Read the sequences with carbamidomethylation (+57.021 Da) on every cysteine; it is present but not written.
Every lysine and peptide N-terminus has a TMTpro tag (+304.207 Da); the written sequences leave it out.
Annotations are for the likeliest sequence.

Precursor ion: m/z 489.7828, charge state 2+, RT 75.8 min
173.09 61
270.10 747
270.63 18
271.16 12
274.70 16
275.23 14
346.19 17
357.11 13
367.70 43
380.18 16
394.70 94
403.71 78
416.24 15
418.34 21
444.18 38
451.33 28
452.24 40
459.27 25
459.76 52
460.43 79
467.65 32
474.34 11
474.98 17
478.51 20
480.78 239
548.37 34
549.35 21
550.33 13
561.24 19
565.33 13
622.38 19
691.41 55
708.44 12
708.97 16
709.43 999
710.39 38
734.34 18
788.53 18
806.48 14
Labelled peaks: 173.09 y2 | 270.10 y3 | 418.34 b1 | 480.78 prec-H2O(2+) | 548.37 b2-NH3 | 691.41 b4-H2O | 709.43 b4 | 710.39 b4 13C | 806.48 b5
Candidate: LFGSPPG
How sure: 99%
Elemental formula: C40[13C]7H72N8[15N]2O12 | Matched intensity: 73% | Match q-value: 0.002 | Specificity: one end was not made by the enzyme

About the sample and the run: Taxon: Streptomyces formicae. The sample was digested using trypsin. Note that the data were acquired on Orbitrap Eclipse with CID fragmentation. Fragment masses are of low resolution, good to about 0.5 m/z.